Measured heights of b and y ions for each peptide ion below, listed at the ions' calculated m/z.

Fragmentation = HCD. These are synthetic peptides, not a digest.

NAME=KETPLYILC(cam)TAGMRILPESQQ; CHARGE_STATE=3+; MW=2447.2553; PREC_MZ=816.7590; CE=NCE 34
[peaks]
147.08   1000 <y1>
258.14   43 <b2>
359.19   61 <b3>
362.17   47 <y3>
569.33   30 <b5>
588.26   192 <y5>
732.39   76 <b6>
817.92   72 <b14^2>
845.48   86 <b7>
874.47   49 <b15^2>
931.01   102 <b16^2>
1101.57   35 <y9>
END

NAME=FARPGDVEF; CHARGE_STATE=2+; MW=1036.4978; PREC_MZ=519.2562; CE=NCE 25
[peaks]
166.09   785 <y1>
219.11   31 <b2>
295.13   72 <y2>
322.66   42 <b6^2>
372.20   122 <b7^2>
375.21   168 <b3>
394.20   11 <y3>
436.72   402 <b8^2>
529.29   11 <b5>
644.32   394 <b6>
663.30   83 <y6>
743.38   660 <b7>
819.40   48 <y7>
872.43   1000 <b8>
890.44   26 <y8>
END

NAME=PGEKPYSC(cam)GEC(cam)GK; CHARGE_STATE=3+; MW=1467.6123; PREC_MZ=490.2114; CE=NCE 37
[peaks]
147.11   291 <y1>
204.13   485 <y2>
284.12   351 <b3>
364.16   860 <y3>
412.22   241 <b4>
529.21   270 <y9^2>
550.23   700 <y5>
593.26   252 <y10^2>
686.29   202 <y12^2>
710.26   466 <y6>
797.29   805 <y7>
960.35   232 <y8>
1057.41   1000 <y9>
END